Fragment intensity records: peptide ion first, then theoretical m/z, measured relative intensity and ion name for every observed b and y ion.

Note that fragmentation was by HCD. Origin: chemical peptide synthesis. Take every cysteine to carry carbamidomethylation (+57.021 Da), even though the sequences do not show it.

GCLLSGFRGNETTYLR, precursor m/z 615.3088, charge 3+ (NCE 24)
891.4506 : 4.17 <b8>
813.9335 : 71.83 <y14²⁺>
757.3915 : 98.44 <y13²⁺>
700.8495 : 100.00 <y12²⁺>
657.3335 : 34.47 <y11²⁺>
653.3617 : 2.33 <y5>
628.8228 : 3.99 <y10²⁺>
555.2885 : 1.69 <y9²⁺>
531.2595 : 3.90 <b5>
446.2289 : 4.24 <b8²⁺>
444.2275 : 5.92 <b4>
331.1435 : 31.69 <b3>
218.0594 : 39.11 <b2>
175.1190 : 1.79 <y1>

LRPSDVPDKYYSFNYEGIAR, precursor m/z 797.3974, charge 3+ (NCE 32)
1722.8123 : 1.76 <y14>
1625.7594 : 1.36 <y13>
1510.7325 : 1.45 <y12>
1382.6376 : 24.54 <y11>
1219.5742 : 59.42 <y10>
1171.6106 : 4.51 <b10>
1060.9999 : 5.42 <y18²⁺>
1056.5109 : 81.98 <y9>
1008.5472 : 22.74 <b9>
987.9653 : 1.87 <b16²⁺>
969.4789 : 40.87 <y8>
923.4440 : 1.51 <b15²⁺>
911.4440 : 6.02 <y15²⁺>
880.4523 : 55.42 <b8>
861.9097 : 5.56 <y14²⁺>
841.9123 : 2.00 <b14²⁺>
822.4105 : 38.72 <y7>
784.8908 : 1.48 <b13²⁺>
765.4254 : 2.04 <b7>
755.8699 : 6.11 <y12²⁺>
711.3566 : 4.10 <b12²⁺>
708.3675 : 30.00 <y6>
668.3726 : 100.00 <b6>
667.8406 : 13.46 <b11²⁺>
586.3090 : 37.13 <b10²⁺>
569.3042 : 84.13 <b5>
545.3042 : 19.87 <y5>
504.7773 : 3.92 <b9²⁺>
454.2773 : 1.28 <b4>
416.2616 : 24.79 <y4>
383.2163 : 2.32 <b7²⁺>
367.2452 : 0.99 <b3>
359.2401 : 1.19 <y3>
270.1924 : 23.65 <b2>
246.1561 : 8.02 <y2>
175.1190 : 12.63 <y1>

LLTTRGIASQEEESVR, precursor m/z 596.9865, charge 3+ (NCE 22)
1170.6477 : 0.63 <b11>
1041.6051 : 2.51 <b10>
1034.4749 : 3.81 <y9>
963.4378 : 4.04 <y8>
913.5466 : 3.28 <b9>
876.4058 : 3.71 <y7>
838.4341 : 12.54 <y15²⁺>
826.5145 : 6.91 <b8>
781.8921 : 100.00 <y14²⁺>
758.3861 : 0.55 <b14²⁺>
755.4774 : 5.89 <b7>
748.3472 : 16.00 <y6>
731.3682 : 6.05 <y13²⁺>
714.8701 : 1.29 <b13²⁺>
680.8444 : 0.61 <y12²⁺>
650.3488 : 2.63 <b12²⁺>
642.3933 : 1.31 <b6>
619.3046 : 11.72 <y5>
585.8275 : 7.33 <b11²⁺>
521.3062 : 4.21 <b10²⁺>
517.7411 : 2.60 <y9²⁺>
490.2620 : 6.15 <y4>
482.2225 : 5.50 <y8²⁺>
457.2769 : 1.29 <b9²⁺>
438.7065 : 3.97 <y7²⁺>
413.7609 : 2.45 <b8²⁺>
378.2423 : 1.29 <b7²⁺>
374.6772 : 1.05 <y6²⁺>
361.2194 : 3.21 <y3>
328.2231 : 1.02 <b3>
310.1559 : 0.32 <y5²⁺>
274.1874 : 1.00 <y2>
227.1754 : 16.09 <b2>
175.1190 : 1.77 <y1>

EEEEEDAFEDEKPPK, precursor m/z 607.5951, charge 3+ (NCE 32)
1304.6005 : 3.04 <y11>
1175.5579 : 5.30 <y10>
1060.5310 : 7.93 <y9>
989.4938 : 23.55 <y8>
842.4254 : 41.19 <y7>
832.2843 : 1.86 <b7>
781.8465 : 8.37 <y13²⁺>
717.3252 : 12.46 <y12²⁺>
713.3828 : 28.91 <y6>
652.8039 : 17.42 <y11²⁺>
598.3559 : 11.34 <y5>
588.2826 : 24.96 <y10²⁺>
530.7691 : 14.87 <y9²⁺>
495.2505 : 20.07 <y8²⁺>
469.3133 : 13.20 <y4>
421.7163 : 5.29 <y7²⁺>
388.1351 : 4.50 <b3>
357.1951 : 2.41 <y6²⁺>
341.2183 : 100.00 <y3>
259.0925 : 30.15 <b2>
244.1656 : 19.57 <y2>
147.1128 : 9.88 <y1>

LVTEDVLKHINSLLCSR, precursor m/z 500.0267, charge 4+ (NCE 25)
1099.5677 : 0.61 <y9>
962.5088 : 0.59 <y8>
892.9698 : 1.29 <y15²⁺>
849.4247 : 3.09 <y7>
842.4460 : 3.49 <y14²⁺>
788.4589 : 0.42 <b14²⁺>
777.9247 : 12.98 <y13²⁺>
770.4294 : 0.53 <b7>
735.3818 : 4.40 <y6>
731.9169 : 2.33 <b13²⁺>
720.4112 : 2.57 <y12²⁺>
675.3748 : 4.47 <b12²⁺>
670.8770 : 4.77 <y11²⁺>
657.3454 : 0.79 <b6>
648.3497 : 2.61 <y5>
631.8588 : 1.00 <b11²⁺>
628.6718 : 25.71 <y16³⁺>
614.3350 : 3.57 <y10²⁺>
608.3292 : 0.56 <b16³⁺>
595.6490 : 100.00 <y15³⁺>
574.8373 : 0.51 <b10²⁺>
561.9664 : 2.68 <y14³⁺>
558.2770 : 1.53 <b5>
550.2875 : 1.94 <y9²⁺>
535.2657 : 21.67 <y4>
525.9750 : 0.17 <b14³⁺>
518.9522 : 2.55 <y13³⁺>
518.2953 : 0.84 <b9²⁺>
488.2803 : 0.31 <b13³⁺>
481.7580 : 0.90 <y8²⁺>
480.6099 : 1.50 <y12³⁺>
450.5856 : 1.27 <b12³⁺>
443.2500 : 0.21 <b4>
422.1816 : 16.00 <y3>
421.5750 : 0.62 <b11³⁺>
368.1945 : 0.33 <y6²⁺>
324.6785 : 0.68 <y5²⁺>
314.2074 : 0.62 <b3>
268.1365 : 2.71 <y4²⁺>
262.1510 : 1.81 <y2>
213.1598 : 14.54 <b2>
211.5945 : 0.94 <y3²⁺>
175.1190 : 0.54 <y1>

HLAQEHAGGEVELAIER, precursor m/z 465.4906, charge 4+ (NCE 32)
1129.5385 : 1.37 <b11>
1030.4701 : 4.21 <b10>
730.4094 : 6.59 <y6>
716.3475 : 17.85 <b6>
640.8333 : 2.07 <y12²⁺>
629.7942 : 38.84 <b12²⁺>
601.3668 : 30.81 <y5>
579.2885 : 5.29 <b5>
565.2729 : 36.13 <b11²⁺>
515.7387 : 100.00 <b10²⁺>
508.2746 : 1.64 <y9²⁺>
488.2827 : 61.87 <y4>
451.2174 : 14.40 <b9²⁺>
422.7067 : 6.14 <b8²⁺>
417.2456 : 38.67 <y3>
394.1959 : 8.22 <b7²⁺>
358.6774 : 9.95 <b6²⁺>
322.1874 : 2.89 <b3>
304.1616 : 18.75 <y2>
301.1870 : 2.32 <y5²⁺>
301.1473 : 1.17 <b9³⁺>
251.1503 : 28.32 <b2>
244.6450 : 1.68 <y4²⁺>
209.1264 : 1.77 <y3²⁺>
175.1190 : 27.73 <y1>

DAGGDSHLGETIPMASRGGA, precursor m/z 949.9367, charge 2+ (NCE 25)
1259.6412 : 20.64 <y13>
1153.5120 : 29.98 <b12>
1146.5571 : 52.54 <y12>
1089.5358 : 6.92 <y11>
1040.4280 : 9.17 <b11>
960.4931 : 17.49 <y10>
939.3802 : 17.59 <b10>
905.4128 : 6.48 <b19²⁺>
892.4232 : 32.93 <y19²⁺>
859.4454 : 10.22 <y9>
856.9047 : 18.03 <y18²⁺>
848.3914 : 9.78 <b17²⁺>
828.3939 : 4.01 <y17²⁺>
810.3376 : 7.17 <b9>
799.8832 : 4.36 <y16²⁺>
753.3162 : 37.01 <b8>
746.3614 : 100.00 <y8>
742.3698 : 27.83 <y15²⁺>
698.8537 : 13.16 <y14²⁺>
649.3086 : 3.28 <y7>
640.2321 : 24.98 <b7>
518.2681 : 8.59 <y6>
503.1732 : 2.71 <b6>
447.2310 : 11.07 <y5>

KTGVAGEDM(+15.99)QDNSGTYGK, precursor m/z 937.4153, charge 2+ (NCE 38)
1488.5907 : 5.38 <y14>
1417.5536 : 5.98 <y13>
1406.5852 : 2.80 <b14>
1360.5321 : 1.77 <y12>
1231.4895 : 4.91 <y11>
1148.4888 : 8.04 <b11>
1116.4626 : 5.68 <y10>
969.4272 : 17.13 <y9>
905.4033 : 21.11 <b9>
841.3687 : 32.74 <y8>
758.3679 : 29.11 <b8>
726.3417 : 44.83 <y7>
675.2855 : 2.46 <b13²⁺>
643.3409 : 15.81 <b7>
612.2988 : 37.62 <y6>
574.7480 : 2.25 <b11²⁺>
525.2667 : 37.77 <y5>
514.2984 : 6.81 <b6>
468.2453 : 23.05 <y4>
457.2769 : 19.54 <b5>
386.2398 : 21.09 <b4>
367.1976 : 83.17 <y3>
287.1714 : 7.06 <b3>
230.1499 : 16.63 <b2>
204.1343 : 100.00 <y2>
147.1128 : 27.34 <y1>

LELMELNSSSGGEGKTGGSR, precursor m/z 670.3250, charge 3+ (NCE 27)
948.4418 : 21.77 <y19²⁺>
905.4435 : 11.52 <y10>
883.9205 : 100.00 <y18²⁺>
827.3785 : 91.65 <y17²⁺>
791.4006 : 36.40 <y8>
761.8582 : 93.99 <y16²⁺>
697.3369 : 56.35 <y15²⁺>
662.3580 : 12.10 <y7>
640.7949 : 65.14 <y14²⁺>
616.3011 : 11.64 <b5>
583.7734 : 25.27 <y13²⁺>
540.2574 : 8.72 <y12²⁺>
356.2180 : 30.64 <b3>
243.1339 : 75.44 <b2>
175.1190 : 10.16 <y1>

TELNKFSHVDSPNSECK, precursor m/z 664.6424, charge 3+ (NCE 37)
1406.6005 : 10.02 <y12>
1259.5321 : 15.19 <y11>
1172.5001 : 11.84 <y10>
1035.4412 : 29.57 <y9>
957.4789 : 7.52 <b8>
936.3727 : 53.17 <y8>
881.4149 : 10.38 <y15²⁺>
824.8729 : 12.38 <y14²⁺>
821.3458 : 46.29 <y7>
820.4199 : 6.77 <b7>
767.8514 : 11.74 <y13²⁺>
734.3138 : 50.88 <y6>
733.3879 : 3.27 <b6>
703.8039 : 2.86 <y12²⁺>
637.2610 : 9.25 <y5>
629.8068 : 4.22 <b11²⁺>
586.7537 : 8.26 <y10²⁺>
586.2908 : 9.85 <b10²⁺>
523.2181 : 22.27 <y4>
479.2431 : 7.31 <b8²⁺>
436.1860 : 8.46 <y3>
367.6605 : 7.53 <y6²⁺>
344.1816 : 8.09 <b3>
307.1435 : 72.31 <y2>
231.0975 : 100.00 <b2>
147.1128 : 19.84 <y1>

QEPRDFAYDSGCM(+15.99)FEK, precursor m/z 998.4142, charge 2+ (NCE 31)
1426.5692 : 11.49 <b12>
1266.5386 : 13.66 <b11>
1122.4851 : 100.00 <b9>
1007.4581 : 16.78 <b8>
925.3615 : 11.65 <b15²⁺>
874.3433 : 59.72 <y7>
869.8636 : 89.40 <y14²⁺>
844.3948 : 17.19 <b7>
787.3113 : 11.03 <y6>
787.3060 : 11.03 <b13²⁺>
713.7883 : 9.04 <b12²⁺>
626.2892 : 27.44 <b5>
423.2238 : 33.40 <y3>
276.1554 : 14.69 <y2>
258.1085 : 8.52 <b2>
147.1128 : 13.29 <y1>

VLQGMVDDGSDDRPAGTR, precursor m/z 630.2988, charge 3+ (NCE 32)
1031.4865 : 1.43 <y10>
895.4103 : 5.87 <y17²⁺>
838.8683 : 39.21 <y16²⁺>
774.8390 : 100.00 <y15²⁺>
772.4060 : 5.14 <y7>
746.3282 : 14.23 <y14²⁺>
680.8080 : 34.38 <y13²⁺>
657.3791 : 6.96 <y6>
631.2738 : 55.32 <y12²⁺>
573.7603 : 39.82 <y11²⁺>
529.2803 : 1.28 <b5>
516.2469 : 52.44 <y10²⁺>
487.7361 : 2.48 <y9²⁺>
444.2201 : 1.34 <y8²⁺>
398.2398 : 2.33 <b4>
386.7067 : 22.95 <y7²⁺>
341.2183 : 5.57 <b3>
333.1881 : 0.94 <y3>
329.1932 : 14.07 <y6²⁺>
213.1598 : 16.98 <b2>
175.1190 : 7.89 <y1>